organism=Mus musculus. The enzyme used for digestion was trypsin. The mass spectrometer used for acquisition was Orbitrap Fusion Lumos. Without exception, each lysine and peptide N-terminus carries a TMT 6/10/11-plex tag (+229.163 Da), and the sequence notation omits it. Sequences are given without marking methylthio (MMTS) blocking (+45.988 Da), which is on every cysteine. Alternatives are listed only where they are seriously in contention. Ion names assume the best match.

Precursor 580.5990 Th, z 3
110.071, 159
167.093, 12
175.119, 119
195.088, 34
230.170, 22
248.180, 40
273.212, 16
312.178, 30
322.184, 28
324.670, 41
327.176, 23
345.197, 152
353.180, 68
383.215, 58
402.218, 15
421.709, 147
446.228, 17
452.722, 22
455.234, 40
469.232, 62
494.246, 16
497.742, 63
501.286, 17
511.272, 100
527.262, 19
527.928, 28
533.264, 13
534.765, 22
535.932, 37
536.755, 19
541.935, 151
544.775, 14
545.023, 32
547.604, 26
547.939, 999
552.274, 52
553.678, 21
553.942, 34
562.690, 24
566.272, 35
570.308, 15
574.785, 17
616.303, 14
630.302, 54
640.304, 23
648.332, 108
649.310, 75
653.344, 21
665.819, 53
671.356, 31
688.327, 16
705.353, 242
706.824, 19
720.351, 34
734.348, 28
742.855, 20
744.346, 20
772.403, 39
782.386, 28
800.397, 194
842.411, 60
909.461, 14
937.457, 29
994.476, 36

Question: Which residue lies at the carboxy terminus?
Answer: Arginine, symbol R.

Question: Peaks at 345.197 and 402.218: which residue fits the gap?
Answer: The step is 57.021; glycine (G) has residue mass 57.021 and matches it.

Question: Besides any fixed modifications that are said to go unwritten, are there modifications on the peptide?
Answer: Yes. On the peptide: phosphorylation on S4.

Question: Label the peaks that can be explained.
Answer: y1 (175.119), y2 (312.178), y3 (383.215), y4 (511.272), y5 (648.332), y5 2+ (324.670), y6 (705.353), y6 2+ (353.180), y7 (842.411), y7 2+ (421.709), y9 2+ (536.755), b1 (345.197), b2 (402.218), b3 (501.286), y4-NH3 (494.246), y6-NH3 (688.327), y12-H3PO4 2+ (649.310), b4-H3PO4 (570.308), b5-H3PO4 (671.356), b6-H3PO4 (800.397), b7-H3PO4 (937.457), b7-H3PO4 2+ (469.232), b8-H3PO4 (994.476), b8-H3PO4 2+ (497.742), b9-H3PO4 2+ (566.272), b10-H3PO4 2+ (630.302), b11-H3PO4 2+ (665.819), b12-H3PO4 2+ (734.348), parent-H3PO4 3+ (547.939), int(HG-CO) (167.093), int(HG) (195.088), imm. H (110.071), cleaved tag (230.170)

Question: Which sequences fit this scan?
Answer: DGVS[+79.9663]TEHGHQAHR
Certainty: 95%
Alternatives: none in contention

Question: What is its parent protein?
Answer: Histidine-rich calcium-binding protein (Hrc, Q9WVE4), residues 225 to 237.

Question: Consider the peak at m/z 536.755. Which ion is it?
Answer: The annotation at m/z 536.755 is y9 2+, which stands for the last 9 residues (TEHGHQAHR), charge 2+.